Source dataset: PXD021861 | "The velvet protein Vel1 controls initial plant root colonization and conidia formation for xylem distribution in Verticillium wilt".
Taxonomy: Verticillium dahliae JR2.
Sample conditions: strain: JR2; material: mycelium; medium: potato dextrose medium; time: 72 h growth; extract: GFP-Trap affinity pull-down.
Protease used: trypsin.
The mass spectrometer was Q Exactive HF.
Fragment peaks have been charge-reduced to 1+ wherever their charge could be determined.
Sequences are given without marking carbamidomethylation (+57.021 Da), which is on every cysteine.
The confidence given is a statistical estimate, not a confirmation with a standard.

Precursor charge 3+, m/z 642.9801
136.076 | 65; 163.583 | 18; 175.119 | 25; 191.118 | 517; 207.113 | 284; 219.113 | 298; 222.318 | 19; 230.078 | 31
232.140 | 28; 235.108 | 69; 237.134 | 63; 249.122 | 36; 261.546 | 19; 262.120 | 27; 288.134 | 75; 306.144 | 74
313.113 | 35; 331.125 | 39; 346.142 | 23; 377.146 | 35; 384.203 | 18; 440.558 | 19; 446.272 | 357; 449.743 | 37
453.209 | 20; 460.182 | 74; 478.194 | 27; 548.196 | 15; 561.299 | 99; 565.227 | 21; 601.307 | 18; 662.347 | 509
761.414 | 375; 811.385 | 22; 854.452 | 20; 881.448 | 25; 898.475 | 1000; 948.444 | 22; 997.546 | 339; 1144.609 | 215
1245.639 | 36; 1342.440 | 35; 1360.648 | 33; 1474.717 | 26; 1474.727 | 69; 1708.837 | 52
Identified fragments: 175.119 [y1 +R], 232.140 [y2 +G], 446.272 [y4 +LT], 561.299 [y5 +D], 662.347 [y6 +T], 761.414 [y7 +V], 898.475 [y8 +H], 449.743 [y8++], 997.546 [y9 +V], 1144.609 [y10 +F], 1474.727 [y13 +NDT], 1708.837 [y15 +SF], 219.113 [b2 +FA], 306.144 [b3 +S], 453.209 [b4 +F], 881.448 [y8-NH3], 288.134 [b3-H2O], 191.118 [a2], 207.113 [int SF-CO], 230.078 [int ND], 235.108 [int SF], 237.134 [int VH], 249.122 [int TF], 262.120 [int FN], 313.113 [int NDT-H2O], 331.125 [int NDT], 377.146 [int FND], 384.203 [int FVH], 478.194 [int FNDT]
ID: FASFNDTFVHVTDLTGR (prob. 0.99)
Modifications: none | Theoretical neutral mass: 1925.9272 Da | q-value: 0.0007 | Species: Verticillium dahliae | Measured neutral mass: 1925.918 Da